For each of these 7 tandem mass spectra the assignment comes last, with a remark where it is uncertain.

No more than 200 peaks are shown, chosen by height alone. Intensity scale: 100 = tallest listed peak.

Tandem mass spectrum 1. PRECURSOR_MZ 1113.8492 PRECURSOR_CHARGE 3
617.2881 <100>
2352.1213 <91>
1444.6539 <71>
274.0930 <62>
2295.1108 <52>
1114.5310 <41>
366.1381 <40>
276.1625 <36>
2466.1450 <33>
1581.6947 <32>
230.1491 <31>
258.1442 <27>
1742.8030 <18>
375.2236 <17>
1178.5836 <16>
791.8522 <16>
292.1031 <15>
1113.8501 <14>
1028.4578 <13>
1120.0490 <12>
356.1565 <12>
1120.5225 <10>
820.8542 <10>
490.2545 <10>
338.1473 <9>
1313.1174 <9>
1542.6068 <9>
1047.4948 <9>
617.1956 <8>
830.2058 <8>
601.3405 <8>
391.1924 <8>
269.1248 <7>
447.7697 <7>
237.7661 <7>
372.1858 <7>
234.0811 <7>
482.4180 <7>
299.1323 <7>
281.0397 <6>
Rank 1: (cam)-SLGPNSC(cam)SANGPGLYLIHGPNLYC(cam)YSDVEK [0.25]
Interpreted peaks:
1444.6539  y12
2295.1108  y20
1581.6947  y13
230.1491  a2
258.1442  b2
375.2236  y3
1113.8501  p^3
356.1565  int(GPNS)
490.2545  y4
269.1248  int(GPN)
299.1323  int(PNS)

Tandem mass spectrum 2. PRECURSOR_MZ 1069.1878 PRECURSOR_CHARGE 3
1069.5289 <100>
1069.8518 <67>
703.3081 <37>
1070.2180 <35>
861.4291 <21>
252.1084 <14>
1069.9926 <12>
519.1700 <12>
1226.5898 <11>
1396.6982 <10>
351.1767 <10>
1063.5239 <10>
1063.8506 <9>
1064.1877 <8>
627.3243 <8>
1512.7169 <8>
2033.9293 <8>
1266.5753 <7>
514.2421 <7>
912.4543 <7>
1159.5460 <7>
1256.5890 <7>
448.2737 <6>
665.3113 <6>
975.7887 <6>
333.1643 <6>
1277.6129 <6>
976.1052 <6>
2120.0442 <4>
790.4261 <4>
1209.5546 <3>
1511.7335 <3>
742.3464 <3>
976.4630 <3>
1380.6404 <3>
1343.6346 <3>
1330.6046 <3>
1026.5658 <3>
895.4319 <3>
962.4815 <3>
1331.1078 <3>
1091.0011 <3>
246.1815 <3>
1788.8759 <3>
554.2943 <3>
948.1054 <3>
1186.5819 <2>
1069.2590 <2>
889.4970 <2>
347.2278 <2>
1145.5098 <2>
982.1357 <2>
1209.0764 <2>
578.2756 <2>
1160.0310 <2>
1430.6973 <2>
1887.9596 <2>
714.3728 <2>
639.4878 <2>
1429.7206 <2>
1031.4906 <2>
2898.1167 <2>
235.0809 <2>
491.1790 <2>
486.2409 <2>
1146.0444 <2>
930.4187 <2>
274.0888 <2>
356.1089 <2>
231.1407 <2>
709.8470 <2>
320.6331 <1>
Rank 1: GK(cam)WERPFEVKDTEEEDFHVDQVTTVK [0.15] / (cam)-GKWERPFEVKDTEEEDFHVDQVTTVK [0.15] / GKWE(cam)RPFEVKDTEEEDFHVDQVTTVK [0.10]
The site of the modification is ambiguous.
Interpreted peaks (best match):
1063.5239  p-NH3^3
1063.8506  p-NH3^3 isotope
1064.1877  p-NH3^3 2nd isotope
448.2737  y4
790.4261  y7
1380.6404  y23-NH3^2
1026.5658  y9
246.1815  y2
1788.8759  b14
1186.5819  b9
889.4970  y8
347.2278  y3
714.3728  b5
1429.7206  b11

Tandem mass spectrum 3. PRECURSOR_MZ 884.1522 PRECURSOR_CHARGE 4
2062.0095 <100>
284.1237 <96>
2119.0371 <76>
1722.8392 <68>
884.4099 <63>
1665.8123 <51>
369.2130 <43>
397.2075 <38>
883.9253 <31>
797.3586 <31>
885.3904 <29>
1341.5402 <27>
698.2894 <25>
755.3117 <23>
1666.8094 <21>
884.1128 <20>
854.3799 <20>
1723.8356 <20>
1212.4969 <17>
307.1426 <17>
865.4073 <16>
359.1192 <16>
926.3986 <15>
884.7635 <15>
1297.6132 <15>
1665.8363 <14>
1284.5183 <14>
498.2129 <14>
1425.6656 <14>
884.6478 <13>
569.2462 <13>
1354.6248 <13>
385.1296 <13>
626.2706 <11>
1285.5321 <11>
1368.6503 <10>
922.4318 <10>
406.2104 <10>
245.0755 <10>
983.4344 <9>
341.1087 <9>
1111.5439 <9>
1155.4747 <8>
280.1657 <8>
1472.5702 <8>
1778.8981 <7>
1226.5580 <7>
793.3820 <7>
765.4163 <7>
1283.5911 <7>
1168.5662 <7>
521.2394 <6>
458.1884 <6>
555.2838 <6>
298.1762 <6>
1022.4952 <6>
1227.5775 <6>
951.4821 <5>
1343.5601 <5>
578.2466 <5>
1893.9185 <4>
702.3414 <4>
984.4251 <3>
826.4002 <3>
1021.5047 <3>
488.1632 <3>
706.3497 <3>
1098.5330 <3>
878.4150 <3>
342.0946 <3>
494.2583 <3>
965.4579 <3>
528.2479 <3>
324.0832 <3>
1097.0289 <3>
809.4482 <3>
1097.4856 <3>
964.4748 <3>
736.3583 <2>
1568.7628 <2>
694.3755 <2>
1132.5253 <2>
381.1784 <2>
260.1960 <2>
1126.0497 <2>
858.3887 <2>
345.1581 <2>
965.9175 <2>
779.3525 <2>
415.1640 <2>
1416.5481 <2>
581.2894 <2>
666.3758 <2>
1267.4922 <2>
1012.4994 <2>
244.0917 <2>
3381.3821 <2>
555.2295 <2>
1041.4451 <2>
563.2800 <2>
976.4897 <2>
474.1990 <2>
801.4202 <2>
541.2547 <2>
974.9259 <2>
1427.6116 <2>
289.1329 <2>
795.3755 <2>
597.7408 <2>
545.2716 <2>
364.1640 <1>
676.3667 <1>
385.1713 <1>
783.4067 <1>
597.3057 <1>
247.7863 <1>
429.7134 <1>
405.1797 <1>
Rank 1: none found

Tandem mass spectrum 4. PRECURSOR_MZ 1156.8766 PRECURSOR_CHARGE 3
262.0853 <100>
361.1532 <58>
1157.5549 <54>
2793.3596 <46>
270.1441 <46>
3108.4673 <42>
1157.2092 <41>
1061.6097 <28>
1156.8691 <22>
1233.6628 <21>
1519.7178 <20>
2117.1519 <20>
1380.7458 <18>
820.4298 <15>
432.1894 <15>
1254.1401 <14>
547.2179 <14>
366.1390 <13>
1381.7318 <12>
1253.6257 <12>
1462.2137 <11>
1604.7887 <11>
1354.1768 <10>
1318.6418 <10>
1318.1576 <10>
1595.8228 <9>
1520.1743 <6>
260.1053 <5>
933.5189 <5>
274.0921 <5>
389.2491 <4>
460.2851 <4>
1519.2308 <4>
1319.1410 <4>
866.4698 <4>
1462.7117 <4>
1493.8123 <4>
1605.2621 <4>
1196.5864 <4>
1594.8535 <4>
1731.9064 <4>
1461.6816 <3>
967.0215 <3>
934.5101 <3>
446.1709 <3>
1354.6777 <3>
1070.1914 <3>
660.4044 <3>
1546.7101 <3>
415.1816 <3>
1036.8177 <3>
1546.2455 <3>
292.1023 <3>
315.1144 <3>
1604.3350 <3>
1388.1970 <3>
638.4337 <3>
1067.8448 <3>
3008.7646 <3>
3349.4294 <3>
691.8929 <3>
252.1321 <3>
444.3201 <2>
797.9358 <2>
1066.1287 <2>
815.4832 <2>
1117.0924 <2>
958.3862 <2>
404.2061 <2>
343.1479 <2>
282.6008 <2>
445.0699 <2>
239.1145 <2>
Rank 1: TC(cam)VADESAENC(cam)DK(cam)SLHTLFGDKLC(cam)TVATLR [0.60] / TC(cam)VADESAENC(cam)D(cam)KSLHTLFGDKLC(cam)TVATLR [0.10]
The site of the modification is ambiguous.
Interpreted peaks (best match):
262.0853  b2
361.1532  b3
2793.3596  y24
3108.4673  y27
1157.2092  p^3 isotope
1061.6097  y9
1156.8691  p^3
1233.6628  y11
2117.1519  y18
1380.7458  y12
820.4298  y7
432.1894  b4
547.2179  b5
1253.6257  y21^2
1318.1576  y22^2
260.1053  int(C(cam)V)
933.5189  y8
389.2491  y3
460.2851  y4
1519.2308  y26^2
866.4698  y15^2
1493.8123  y13
1594.8535  y14
1731.9064  y15
446.1709  int(C(cam)VAD)
660.4044  y6
415.1816  int(VADE)
1546.2455  y27-NH3^2
1388.1970  y24-H2O^2
797.9358  y14^2
343.1479  b3-H2O
239.1145  int(HT)

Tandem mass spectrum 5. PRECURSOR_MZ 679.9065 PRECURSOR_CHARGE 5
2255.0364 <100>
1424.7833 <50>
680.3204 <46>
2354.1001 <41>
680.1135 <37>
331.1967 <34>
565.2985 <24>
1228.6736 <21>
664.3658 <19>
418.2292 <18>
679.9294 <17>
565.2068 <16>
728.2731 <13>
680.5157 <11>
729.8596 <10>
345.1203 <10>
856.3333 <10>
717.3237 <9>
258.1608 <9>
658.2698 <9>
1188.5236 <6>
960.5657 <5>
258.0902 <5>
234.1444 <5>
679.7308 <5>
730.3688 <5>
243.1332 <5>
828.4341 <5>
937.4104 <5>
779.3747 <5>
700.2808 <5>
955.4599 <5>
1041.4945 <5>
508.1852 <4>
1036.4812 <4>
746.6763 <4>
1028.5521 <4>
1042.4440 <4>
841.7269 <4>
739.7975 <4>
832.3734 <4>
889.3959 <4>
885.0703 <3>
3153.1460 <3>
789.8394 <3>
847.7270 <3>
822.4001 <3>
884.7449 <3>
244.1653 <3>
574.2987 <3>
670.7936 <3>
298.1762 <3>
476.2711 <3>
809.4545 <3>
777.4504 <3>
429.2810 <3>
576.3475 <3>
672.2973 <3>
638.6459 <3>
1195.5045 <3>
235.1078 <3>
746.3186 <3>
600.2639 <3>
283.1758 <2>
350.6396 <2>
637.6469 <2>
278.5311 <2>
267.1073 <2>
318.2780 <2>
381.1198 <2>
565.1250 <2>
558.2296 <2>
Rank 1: SPC(cam)YGYQWVSEEHEEAHH(cam)TAYLVFSPSK [0.25] / SPC(cam)YGYQWVSEEHEEAH(cam)HTAYLVFSPSK [0.25] / SPC(cam)YGYQWVSEEHEE(cam)AHHTAYLVFSPSK [0.10] / SPC(cam)YGYQWVSEEH(cam)EEAHHTAYLVFSPSK [0.10]
The site of the modification is ambiguous.
Interpreted peaks (best match):
2255.0364  y19
2354.1001  y20
331.1967  y3
565.2985  y5
664.3658  y6
418.2292  y4
565.2068  b5
728.2731  b6
345.1203  b3
856.3333  b7
258.0902  int(PC(cam))
234.1444  y2
955.4599  y16^2
508.1852  b4
777.4504  y7
235.1078  int(AY)
267.1073  int(EH)
381.1198  int(C(cam)YG)

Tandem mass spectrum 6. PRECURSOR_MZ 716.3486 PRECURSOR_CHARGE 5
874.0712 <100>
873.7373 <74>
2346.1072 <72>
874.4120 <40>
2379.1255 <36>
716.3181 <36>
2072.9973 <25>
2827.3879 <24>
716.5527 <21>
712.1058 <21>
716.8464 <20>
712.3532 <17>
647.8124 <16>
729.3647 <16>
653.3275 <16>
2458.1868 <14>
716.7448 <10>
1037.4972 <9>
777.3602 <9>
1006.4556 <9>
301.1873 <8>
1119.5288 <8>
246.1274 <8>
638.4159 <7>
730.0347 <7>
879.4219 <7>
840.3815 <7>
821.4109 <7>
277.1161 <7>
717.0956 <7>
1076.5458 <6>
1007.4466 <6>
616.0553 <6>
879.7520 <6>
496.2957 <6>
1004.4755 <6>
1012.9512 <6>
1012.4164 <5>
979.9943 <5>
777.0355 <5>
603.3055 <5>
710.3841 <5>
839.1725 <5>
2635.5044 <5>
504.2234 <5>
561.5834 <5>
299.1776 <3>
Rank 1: NLNEKDYELLC(cam)LDGTRK(cam)PVEEYANC(cam)HLAR [0.15] / NLNEKDYELLC(cam)LDGTRKPVE(cam)EYANC(cam)HLAR [0.10] / NLNEKDYELLC(cam)LDGTRKPVEE(cam)YANC(cam)HLAR [0.10] / NLNEKDYELLC(cam)LD(cam)GTRKPVEEYANC(cam)HLAR [0.05]
The site of the modification is ambiguous.
Interpreted peaks (best match):
2346.1072  y19
2072.9973  y17
729.3647  y18^3
653.3275  y16^3
1006.4556  b8
1119.5288  b9
496.2957  y4
1004.4755  y8

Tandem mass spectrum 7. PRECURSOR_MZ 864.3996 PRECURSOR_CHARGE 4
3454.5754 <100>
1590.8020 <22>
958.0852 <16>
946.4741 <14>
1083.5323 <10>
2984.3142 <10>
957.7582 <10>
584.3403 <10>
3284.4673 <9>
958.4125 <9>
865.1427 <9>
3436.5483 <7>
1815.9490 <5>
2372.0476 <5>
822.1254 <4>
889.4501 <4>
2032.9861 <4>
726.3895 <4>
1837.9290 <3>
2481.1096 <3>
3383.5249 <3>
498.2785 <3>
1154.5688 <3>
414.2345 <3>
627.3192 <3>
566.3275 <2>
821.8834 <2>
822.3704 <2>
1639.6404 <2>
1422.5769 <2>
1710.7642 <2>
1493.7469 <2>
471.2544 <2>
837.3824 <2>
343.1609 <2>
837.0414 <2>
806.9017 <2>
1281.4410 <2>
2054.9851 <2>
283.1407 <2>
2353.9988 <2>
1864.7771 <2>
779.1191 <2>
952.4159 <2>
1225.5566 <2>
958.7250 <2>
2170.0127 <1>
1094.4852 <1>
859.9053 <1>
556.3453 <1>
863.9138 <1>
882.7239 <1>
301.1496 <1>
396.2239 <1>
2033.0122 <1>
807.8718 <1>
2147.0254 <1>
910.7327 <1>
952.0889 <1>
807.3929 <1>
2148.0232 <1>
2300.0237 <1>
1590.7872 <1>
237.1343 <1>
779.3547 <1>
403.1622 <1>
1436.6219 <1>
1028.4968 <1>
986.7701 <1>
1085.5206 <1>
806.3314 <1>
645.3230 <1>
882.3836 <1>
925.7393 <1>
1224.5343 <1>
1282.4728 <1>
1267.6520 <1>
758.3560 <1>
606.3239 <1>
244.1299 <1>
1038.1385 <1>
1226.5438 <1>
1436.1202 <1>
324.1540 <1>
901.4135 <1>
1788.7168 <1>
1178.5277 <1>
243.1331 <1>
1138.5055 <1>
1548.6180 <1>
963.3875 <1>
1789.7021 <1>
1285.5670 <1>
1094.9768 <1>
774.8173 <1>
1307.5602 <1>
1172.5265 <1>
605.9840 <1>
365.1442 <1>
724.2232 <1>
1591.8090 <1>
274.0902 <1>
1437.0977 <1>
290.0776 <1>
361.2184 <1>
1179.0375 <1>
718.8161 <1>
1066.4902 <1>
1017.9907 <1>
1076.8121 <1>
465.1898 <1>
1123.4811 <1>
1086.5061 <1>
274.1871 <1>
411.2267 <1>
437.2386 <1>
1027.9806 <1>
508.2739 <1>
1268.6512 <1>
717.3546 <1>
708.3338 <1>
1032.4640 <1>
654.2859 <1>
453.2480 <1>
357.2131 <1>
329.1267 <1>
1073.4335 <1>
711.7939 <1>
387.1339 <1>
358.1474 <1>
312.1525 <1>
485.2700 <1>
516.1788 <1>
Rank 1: AVGDKLPEC(cam)EADDGC(cam)PKPPEIAHGYVEHSVR plus a sodium ion in place of a proton (+21.982 Da), site not determined [0.90]
Interpreted peaks:
3454.5754  p
1590.8020  y14
958.0852  y25^3 isotope
946.4741  y8
1083.5323  y9
2984.3142  y26
957.7582  y25^3
584.3403  b6
3284.4673  y29
958.4125  y25^3 2nd isotope
1815.9490  y16
2372.0476  b22
889.4501  y7
726.3895  y6
3383.5249  y30
498.2785  y4
1154.5688  y10
414.2345  int(GDKL)
627.3192  y5
566.3275  b6-H2O
1639.6404  b15
1422.5769  b13
1493.7469  y13
471.2544  b5
837.3824  b23^3 isotope
343.1609  b4
837.0414  b23^3
1864.7771  b17
2170.0127  y19
556.3453  a6
882.7239  y23^3 isotope
301.1496  int(GDK)
2033.0122  y18
1436.6219  y25^2 isotope
882.3836  y23^3
1267.6520  y11
606.3239  y16^3 isotope
244.1299  int(DK)
1038.1385  y27^3
1436.1202  y25^2
324.1540  int(PPE)
243.1331  int(EI)
1285.5670  b12
605.9840  y16^3
1591.8090  y14 isotope
290.0776  int(EC(cam))
361.2184  y3
274.1871  y2
411.2267  int(PEIA)
437.2386  int(PPEI)
508.2739  int(PPEIA)
1268.6512  y11 isotope
453.2480  b5-H2O
357.2131  int(DKL)
711.7939  b13^2
387.1339  int(PEC(cam))
516.1788  int(PEC(cam)E)

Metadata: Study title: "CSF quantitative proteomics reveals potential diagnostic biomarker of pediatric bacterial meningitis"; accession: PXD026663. The sample was obtained from Homo sapiens. Enzymatic digestion was performed using trypsin. Tandem mass spectra were obtained on Q Exactive. Fragment m/z values are singly charged equivalents where a charge could be assigned, and as recorded otherwise.